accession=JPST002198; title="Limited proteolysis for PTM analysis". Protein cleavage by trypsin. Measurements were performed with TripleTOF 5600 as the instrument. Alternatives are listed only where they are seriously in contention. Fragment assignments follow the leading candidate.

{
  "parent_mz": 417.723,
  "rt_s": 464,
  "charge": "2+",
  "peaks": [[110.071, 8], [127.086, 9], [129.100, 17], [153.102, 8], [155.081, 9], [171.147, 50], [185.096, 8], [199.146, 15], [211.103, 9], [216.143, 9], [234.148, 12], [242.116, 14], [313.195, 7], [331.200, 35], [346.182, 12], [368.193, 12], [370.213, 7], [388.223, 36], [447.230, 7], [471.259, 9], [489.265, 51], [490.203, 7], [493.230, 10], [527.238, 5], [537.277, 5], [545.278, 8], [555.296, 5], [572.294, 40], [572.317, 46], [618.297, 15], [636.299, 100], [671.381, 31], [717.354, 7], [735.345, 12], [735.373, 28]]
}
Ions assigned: int. GP-28 (127.09); int. GP (155.08); a2 (171.15); b2 (199.15); y2 (234.15); int. GPS (242.12); y3-18 (313.20); y3 (331.20); b3 (346.18); y7(2+) (368.19); y4-18 (370.21); y4 (388.22); b4 (447.23); y5-18 (471.26); y5 (489.27); y6-18 (618.30); y6 (636.30); y7-64 (671.38); y7-18 (717.35); y7 (735.37)
Rank 1: VVM[Oxidation]TGPSK (0.99)
Modified residues: oxidation on M3
Molecular formula: C35H63N9O12S
Theoretical neutral mass: 833.4317 Da
Share of listed intensity explained: 71%
Source protein: Glyceraldehyde-3-phosphate dehydrogenase A (gapA, P0A9B4)
Protein positions: 117-124